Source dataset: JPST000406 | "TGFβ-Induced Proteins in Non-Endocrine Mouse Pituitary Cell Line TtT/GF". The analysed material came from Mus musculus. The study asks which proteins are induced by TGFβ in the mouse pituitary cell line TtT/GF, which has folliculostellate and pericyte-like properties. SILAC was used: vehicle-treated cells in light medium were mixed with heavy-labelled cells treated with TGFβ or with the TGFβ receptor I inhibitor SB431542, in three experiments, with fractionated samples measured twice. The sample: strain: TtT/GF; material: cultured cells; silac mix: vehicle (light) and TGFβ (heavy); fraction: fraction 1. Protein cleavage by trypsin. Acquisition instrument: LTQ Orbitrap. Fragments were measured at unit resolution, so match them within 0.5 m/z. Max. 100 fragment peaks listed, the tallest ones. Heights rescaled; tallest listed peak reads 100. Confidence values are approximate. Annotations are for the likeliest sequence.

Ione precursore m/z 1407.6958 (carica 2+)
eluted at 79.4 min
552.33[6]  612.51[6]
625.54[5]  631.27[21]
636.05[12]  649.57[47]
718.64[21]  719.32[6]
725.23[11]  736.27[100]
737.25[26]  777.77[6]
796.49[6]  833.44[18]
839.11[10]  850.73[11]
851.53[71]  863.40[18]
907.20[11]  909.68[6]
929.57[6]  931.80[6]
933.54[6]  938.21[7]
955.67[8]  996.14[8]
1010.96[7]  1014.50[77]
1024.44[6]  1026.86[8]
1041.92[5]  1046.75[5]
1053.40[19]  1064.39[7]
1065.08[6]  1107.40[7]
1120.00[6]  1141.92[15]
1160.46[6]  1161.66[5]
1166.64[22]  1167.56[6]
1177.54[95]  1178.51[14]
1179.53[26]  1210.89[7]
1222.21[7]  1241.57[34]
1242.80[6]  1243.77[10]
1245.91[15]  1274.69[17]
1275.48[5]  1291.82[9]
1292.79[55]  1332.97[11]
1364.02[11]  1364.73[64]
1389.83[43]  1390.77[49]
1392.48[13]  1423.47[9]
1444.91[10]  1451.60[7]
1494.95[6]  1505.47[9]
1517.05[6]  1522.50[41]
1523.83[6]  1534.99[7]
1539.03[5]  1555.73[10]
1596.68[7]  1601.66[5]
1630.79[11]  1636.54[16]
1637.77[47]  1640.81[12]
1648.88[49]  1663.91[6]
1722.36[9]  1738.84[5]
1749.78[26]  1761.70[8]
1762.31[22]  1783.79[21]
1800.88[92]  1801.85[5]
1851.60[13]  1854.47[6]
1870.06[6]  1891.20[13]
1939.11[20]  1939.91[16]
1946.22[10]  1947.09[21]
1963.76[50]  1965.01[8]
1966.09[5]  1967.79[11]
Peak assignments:
mz,ion
552.33,y5
612.51,b6
631.27,y6-H2O
649.57,y6
719.32,y7-NH3
725.23,b7
736.27,y7
737.25,y7 13C
796.49,b8
833.44,y8-H2O
851.53,y8
1014.50,y9
1053.40,b10
1160.46,y10-NH3
1166.64,b11
1167.56,b11 13C
1177.54,y10
1178.51,y10 13C
1274.69,y11-H2O
1292.79,y11
1630.79,y14-H2O
1637.77,b15
1648.88,y14
1761.70,y15
1783.79,b16-NH3
1800.88,b16
1801.85,b16 13C
1963.76,b17
Candidates, best first:
#1 VEQIAAIAQELNELDYYDSPSVNAR[Label:13C(6)] (confidence 99%)
Chemical formula: C116[13C]6H190N32O44; Theoretical neutral mass: 2813.3815 Da; Share of listed intensity explained: 51%; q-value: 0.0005; Precursor neutral mass: 2813.377 Da; Order not shown by the fragments: V1-A6, Q9-E10, N12-L14, S21-R25